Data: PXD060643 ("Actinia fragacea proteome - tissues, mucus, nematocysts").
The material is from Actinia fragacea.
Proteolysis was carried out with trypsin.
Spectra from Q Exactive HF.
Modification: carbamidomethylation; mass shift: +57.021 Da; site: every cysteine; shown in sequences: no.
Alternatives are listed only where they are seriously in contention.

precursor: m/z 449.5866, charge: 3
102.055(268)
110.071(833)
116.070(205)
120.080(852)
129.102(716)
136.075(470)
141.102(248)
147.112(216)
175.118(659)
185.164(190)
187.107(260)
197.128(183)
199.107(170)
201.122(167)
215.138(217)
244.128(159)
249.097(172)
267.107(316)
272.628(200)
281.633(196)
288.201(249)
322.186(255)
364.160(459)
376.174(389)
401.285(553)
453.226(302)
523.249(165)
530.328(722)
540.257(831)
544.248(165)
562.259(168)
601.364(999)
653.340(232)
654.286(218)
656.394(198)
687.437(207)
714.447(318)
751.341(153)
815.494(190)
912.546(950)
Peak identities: [(175.12, "y1"), (288.20, "y2"), (401.29, "y3"), (530.33, "y4"), (601.36, "y5"), (714.45, "y6"), (815.49, "y7"), (912.55, "y8"), (141.10, "a2"), (364.16, "internal-PEH"), (562.26, "internal-PEHPT"), (102.06, "immonium E"), (110.07, "immonium H")]
Best hit: APEHPTIAEILR
Reliability: confident, 99%
Modified residues: none; Elemental formula: C60H99N17O18; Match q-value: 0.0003; Protein match: Splicing factor 3A subunit 1 (LOC116294800, A0A6P8HPL6); Observed mass: 1345.738 Da; Residues the ladder does not order: A1-H4